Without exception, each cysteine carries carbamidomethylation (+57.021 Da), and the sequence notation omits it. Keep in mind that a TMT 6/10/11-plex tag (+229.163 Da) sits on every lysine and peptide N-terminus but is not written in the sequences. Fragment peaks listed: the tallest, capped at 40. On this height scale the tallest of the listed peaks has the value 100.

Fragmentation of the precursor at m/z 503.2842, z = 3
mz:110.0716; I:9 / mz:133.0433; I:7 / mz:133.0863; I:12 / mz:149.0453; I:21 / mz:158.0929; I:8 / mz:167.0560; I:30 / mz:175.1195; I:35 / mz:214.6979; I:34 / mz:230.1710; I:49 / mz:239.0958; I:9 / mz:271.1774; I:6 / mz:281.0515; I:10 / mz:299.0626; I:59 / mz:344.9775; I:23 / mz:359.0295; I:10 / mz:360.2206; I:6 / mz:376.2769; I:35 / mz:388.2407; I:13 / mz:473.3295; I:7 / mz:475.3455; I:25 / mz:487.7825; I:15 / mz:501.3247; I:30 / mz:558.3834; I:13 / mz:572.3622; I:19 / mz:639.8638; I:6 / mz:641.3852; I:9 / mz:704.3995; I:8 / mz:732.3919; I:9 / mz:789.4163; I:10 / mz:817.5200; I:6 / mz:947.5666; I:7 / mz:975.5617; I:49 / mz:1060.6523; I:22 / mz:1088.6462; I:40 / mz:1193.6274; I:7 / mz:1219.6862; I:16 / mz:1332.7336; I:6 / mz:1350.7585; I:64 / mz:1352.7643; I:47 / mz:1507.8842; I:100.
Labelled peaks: 376.2769 is y1 +K, 475.3455 is y2 +V, 360.2206 is y4(2+) +PM(ox), 388.2407 is b2 +AS, 501.3247 is b3 +L, 572.3622 is b4 +A, 732.3919 is b5 +C, 789.4163 is b6 +G, 558.3834 is y3-64, 473.3295 is a3, 704.3995 is a5, 133.0433 is C(cam) immonium, 230.1710 is cleaved tag
Candidate peptides:
- ASLACGPM(ox)VK: high
Elemental formula: C59[13C]8H116N14[15N]2O18S2
Theoretical neutral mass: 1506.8304 Da
Matched intensity: 26%
Backbone bonds with an ion: 7 of 9
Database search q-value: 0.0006
Protein's organism: Homo sapiens
Order not shown by the fragments: A1-S2, P7-M8

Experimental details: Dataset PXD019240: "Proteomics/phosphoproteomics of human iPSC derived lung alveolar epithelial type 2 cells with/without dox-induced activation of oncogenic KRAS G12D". Organism of origin: Homo sapiens. Recorded for this sample: strain: iPSC line with NKX2-1 GFP and SFTPC tdTomato reporters; material: iPSC-derived alveolar epithelial type 2 cells; genotype: doxycycline-inducible KRAS G12D in AAVS1; extract: whole proteome; tmt mix: doxycycline vs vehicle. Proteins were digested with trypsin. Spectra were acquired on Q Exactive HF-X. Note that fragments of known charge are reported as if singly charged.